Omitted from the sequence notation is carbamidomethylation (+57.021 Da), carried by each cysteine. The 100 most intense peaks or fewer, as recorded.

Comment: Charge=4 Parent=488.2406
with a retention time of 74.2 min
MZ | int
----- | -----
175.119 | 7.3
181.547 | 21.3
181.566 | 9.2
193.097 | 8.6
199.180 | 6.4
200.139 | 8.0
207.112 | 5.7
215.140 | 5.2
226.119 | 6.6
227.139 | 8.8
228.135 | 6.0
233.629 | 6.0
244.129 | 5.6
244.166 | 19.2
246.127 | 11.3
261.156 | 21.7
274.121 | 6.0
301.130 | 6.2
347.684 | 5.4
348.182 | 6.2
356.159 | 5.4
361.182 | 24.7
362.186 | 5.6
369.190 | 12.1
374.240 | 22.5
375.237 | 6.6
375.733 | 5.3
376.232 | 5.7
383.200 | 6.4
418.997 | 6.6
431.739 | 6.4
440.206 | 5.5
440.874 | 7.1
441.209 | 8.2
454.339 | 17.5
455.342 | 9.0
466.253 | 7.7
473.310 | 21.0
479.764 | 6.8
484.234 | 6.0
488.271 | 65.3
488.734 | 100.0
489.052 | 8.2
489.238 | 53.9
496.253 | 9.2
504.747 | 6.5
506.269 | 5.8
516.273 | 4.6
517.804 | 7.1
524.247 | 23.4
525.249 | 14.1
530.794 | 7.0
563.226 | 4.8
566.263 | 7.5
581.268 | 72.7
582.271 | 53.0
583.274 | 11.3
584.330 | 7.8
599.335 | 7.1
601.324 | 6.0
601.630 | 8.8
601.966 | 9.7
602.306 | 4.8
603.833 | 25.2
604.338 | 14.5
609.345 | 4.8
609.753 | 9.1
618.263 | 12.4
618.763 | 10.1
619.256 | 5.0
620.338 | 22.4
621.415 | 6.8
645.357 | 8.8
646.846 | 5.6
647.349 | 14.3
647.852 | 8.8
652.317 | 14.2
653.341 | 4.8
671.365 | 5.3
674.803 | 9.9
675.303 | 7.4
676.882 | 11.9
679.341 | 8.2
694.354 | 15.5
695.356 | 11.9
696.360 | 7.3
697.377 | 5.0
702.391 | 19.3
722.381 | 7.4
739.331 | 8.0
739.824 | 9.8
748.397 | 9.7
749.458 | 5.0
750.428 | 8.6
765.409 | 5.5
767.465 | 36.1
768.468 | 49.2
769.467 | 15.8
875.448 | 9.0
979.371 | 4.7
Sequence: FYHDWNDKEIEVLNK
Conf.: 0.99
Runners-up: none found
Elemental formula: C90H128N22O27
Calculated mass: 1948.9319 Da
Matched intensity: 12%
Bond coverage: 8 of 14
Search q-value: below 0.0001
Taxon: Mus musculus
Measured neutral mass: 1948.933 Da
Interpreted peaks:
ion	m/z
y2	261.156
y3	374.240
y4	473.310
y10^2+	601.324
y14^3+	601.630
b4	563.226
b9^2+	618.263
b10^2+	674.803
b11^2+	739.331
y2-NH3	244.129
b9-NH3^2+	609.753
y14^3+ iso1	601.966
y14^3+ iso2	602.306
b9^2+ iso1	618.763
b10^2+ iso1	675.303
Another precursor seems to contribute: KLVIPSELGYGER (3+), giving y1 175.119, y3 361.182, b4 454.339, y4 524.247, y5 581.268, y6 694.354, b7 767.465

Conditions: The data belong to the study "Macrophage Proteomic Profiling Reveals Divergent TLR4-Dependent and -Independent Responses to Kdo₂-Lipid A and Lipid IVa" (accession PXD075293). Origin (species): Mus musculus. Sample conditions: strain: immortalized bone-marrow-derived macrophages (iBMDM); material: cells; genotype: wild type; treatment: Pam3CSK4 priming then transfected Kdo2-lipid A (double stimulation); time: 6 h priming then 24 h transfection. The peptides come from proteins digested with trypsin. Which instrument and fragmentation? LTQ Orbitrap Elite and HCD.